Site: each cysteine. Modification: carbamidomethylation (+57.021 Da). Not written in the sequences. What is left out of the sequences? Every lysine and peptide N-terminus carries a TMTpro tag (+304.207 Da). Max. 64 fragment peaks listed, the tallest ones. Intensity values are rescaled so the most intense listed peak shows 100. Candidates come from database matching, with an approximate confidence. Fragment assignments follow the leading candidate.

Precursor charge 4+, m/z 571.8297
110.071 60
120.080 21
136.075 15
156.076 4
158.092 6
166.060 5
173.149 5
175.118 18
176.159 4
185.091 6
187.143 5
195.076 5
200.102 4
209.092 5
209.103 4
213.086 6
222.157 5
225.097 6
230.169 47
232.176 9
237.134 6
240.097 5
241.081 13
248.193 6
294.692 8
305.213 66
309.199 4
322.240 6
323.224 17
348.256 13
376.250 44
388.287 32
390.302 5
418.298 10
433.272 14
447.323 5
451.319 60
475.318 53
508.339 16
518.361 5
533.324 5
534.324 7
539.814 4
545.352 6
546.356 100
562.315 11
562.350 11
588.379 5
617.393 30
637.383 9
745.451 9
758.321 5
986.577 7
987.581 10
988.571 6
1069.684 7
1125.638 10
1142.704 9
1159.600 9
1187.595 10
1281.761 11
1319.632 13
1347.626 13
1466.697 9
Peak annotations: 451.319 y1, 508.339 y2, 637.383 y3, 1069.684 y4, 1281.761 y6, 376.250 b1, 475.318 b2, 546.356 b3, 617.393 b4, 745.451 b5, 348.256 a1, 447.323 a2, 518.361 a3, 305.213 cleaved tag
Putative peptide: AVAAQEEPDKEGK, probability 99%
Modifications: only the fixed ones
Calculated monoisotopic mass: 2283.2892 Da
Precursor error: +0.2 ppm
Intensity explained: 45%
Backbone bonds with an ion: 10 of 12
Taxon: Mus musculus
Measured neutral mass: 2283.290 Da
Order not fixed by the main ion series: P8-D9

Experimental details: The material is from Mus musculus. Experimental condition: material: chondrocytes; extract: total protein (unenriched); fraction: 11. Proteolysis: trypsin. Instrument for these spectra: Orbitrap Fusion Lumos.